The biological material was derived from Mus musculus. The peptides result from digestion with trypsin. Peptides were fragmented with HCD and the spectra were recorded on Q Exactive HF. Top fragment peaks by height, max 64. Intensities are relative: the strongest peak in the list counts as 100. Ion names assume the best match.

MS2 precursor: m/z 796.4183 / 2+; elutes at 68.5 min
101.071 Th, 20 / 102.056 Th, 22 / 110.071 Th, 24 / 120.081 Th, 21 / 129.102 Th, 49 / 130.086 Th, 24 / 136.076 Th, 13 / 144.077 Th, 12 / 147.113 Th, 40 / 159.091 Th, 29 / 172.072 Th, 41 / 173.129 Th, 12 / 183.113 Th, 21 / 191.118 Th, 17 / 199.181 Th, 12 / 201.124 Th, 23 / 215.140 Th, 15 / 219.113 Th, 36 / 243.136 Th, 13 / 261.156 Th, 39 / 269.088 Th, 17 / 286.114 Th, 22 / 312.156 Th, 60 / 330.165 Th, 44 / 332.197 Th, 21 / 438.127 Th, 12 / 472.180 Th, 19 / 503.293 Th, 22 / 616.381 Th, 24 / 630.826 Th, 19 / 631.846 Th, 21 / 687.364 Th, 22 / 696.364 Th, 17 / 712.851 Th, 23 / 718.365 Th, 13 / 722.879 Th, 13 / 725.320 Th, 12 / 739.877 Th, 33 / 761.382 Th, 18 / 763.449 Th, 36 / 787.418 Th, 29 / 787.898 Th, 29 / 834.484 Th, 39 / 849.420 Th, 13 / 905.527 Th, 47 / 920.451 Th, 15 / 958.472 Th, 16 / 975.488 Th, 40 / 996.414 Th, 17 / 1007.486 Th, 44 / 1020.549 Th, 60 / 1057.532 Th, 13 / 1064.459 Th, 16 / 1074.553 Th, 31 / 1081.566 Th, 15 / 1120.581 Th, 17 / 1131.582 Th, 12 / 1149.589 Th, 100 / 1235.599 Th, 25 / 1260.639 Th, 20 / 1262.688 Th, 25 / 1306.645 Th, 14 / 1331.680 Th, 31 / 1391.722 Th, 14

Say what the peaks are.
147.113  y(1) +K
503.293  y(4) +ARE
616.381  y(5) +L
763.449  y(6) +F
834.484  y(7) +A
905.527  y(8) +A
1020.549  y(9) +D
1149.589  y(10) +E
1262.688  y(11) +I
631.846  y(11) 2+
1391.722  y(12) +E
696.364  y(12) 2+
739.877  y(13) 2+ +S
201.124  b(2) +IS
330.165  b(3) +E
129.102  y(1)-H2O
130.086  y(1)-NH3
1131.582  y(10)-H2O
687.364  y(12)-H2O 2+
183.113  b(2)-H2O
312.156  b(3)-H2O
173.129  a(2)
787.418  precursor-H2O 2+
787.898  precursor-NH3 2+
191.118  int. AF-CO
215.140  int. EI-CO
219.113  int. AF
243.136  int. EI
332.197  int. AFL
102.056  E immonium
120.081  F immonium

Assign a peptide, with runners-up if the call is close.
{"ISEIEDAAFLAREK": "99%"}

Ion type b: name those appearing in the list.
b2 and b3.

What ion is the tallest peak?
The peak at m/z 1149.589 belongs to y(10), i.e. the last 10 residues (EDAAFLAREK), charge 1+.

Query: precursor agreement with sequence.
m/z (calc) = 796.4199; error = -2.1 ppm.

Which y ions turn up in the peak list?
y1, y4, y5, y6, y7, y8, y9, y10, y11, y12 and y13.